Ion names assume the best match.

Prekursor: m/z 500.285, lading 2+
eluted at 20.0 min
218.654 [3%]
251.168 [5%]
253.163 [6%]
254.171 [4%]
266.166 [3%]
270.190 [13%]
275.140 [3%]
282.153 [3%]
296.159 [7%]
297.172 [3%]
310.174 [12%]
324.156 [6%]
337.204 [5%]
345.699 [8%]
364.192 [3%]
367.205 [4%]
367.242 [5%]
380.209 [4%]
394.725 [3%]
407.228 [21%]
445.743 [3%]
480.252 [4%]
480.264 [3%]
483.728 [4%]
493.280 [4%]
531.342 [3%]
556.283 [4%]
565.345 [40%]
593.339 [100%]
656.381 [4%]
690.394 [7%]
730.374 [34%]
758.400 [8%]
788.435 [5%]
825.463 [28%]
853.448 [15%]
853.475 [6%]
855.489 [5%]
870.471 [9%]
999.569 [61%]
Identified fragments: 310.174 [y2 +YK]; 407.228 [y3 +P]; 730.374 [y6 +PPE]; 270.190 [b2 +IR]; 367.242 [b3 +P]; 593.339 [b5 +PE]; 297.172 [b5(2+)]; 690.394 [b6 +P]; 345.699 [b6(2+)]; 853.448 [b7 +Y]; 253.163 [b2-17]; 565.345 [a5]; 825.463 [a7]; 324.156 [int(PPE)]; 480.252 [int(RPPE)]
Shortlist:
#1 IRPPEPYK [99%]
Mods: none; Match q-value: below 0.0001; Order taken from the database: I1-R2, P4-E5

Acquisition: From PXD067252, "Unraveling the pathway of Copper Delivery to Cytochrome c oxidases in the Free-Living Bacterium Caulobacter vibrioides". Taxonomy: Caulobacter vibrioides NA1000. Enzyme used for proteolysis: trypsin. For these measurements the instrument was timsTOF Pro.